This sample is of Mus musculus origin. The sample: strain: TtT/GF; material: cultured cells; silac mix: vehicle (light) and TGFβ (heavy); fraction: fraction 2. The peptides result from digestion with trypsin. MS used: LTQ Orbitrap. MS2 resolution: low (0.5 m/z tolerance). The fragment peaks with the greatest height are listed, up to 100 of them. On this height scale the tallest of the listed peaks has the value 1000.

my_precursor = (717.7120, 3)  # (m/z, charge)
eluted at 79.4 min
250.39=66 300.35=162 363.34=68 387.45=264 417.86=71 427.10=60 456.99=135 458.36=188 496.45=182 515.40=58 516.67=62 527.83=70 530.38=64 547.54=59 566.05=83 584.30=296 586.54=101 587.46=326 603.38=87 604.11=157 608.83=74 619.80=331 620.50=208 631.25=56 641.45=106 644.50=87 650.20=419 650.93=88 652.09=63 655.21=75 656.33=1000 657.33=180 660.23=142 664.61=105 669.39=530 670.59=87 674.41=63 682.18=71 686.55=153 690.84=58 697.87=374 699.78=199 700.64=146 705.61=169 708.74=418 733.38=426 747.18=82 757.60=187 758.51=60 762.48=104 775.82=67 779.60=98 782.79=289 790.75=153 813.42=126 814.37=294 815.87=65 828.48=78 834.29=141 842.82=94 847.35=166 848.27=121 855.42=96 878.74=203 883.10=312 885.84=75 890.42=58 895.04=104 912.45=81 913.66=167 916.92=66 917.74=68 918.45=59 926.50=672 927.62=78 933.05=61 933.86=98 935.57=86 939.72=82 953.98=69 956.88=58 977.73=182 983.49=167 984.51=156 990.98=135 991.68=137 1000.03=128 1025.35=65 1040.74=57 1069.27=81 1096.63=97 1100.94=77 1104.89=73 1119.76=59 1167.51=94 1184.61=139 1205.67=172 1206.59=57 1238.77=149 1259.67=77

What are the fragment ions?
ion	m/z
y2 +FK(+6)	300.35
y3 +S	387.45
y4 +A	458.36
y5 +E	587.46
y6 +V	686.55
y7 +A	757.60
y9 +VG	913.66
y17(2+)	828.48
y19(2+) +IT	935.57
b5	496.45
b11	1096.63
b13 +AA	1238.77
b13(2+)	619.80
b14(2+) +V	669.39
b15(2+) +G	697.87
b16(2+) +A	733.38
b19(2+) +VEA	883.10
b20(2+) +S	926.50
b20-H2O(2+)	917.74
y7 13C	758.51

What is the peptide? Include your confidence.
#1 LAPITSDPTEAAAVGAVEASFK(+6)	99%

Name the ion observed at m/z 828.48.
The signal at m/z 828.48 is annotated y17(2+): the last 17 residues (SDPTEAAAVGAVEASFK), charge 2+.

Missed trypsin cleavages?
None were missed.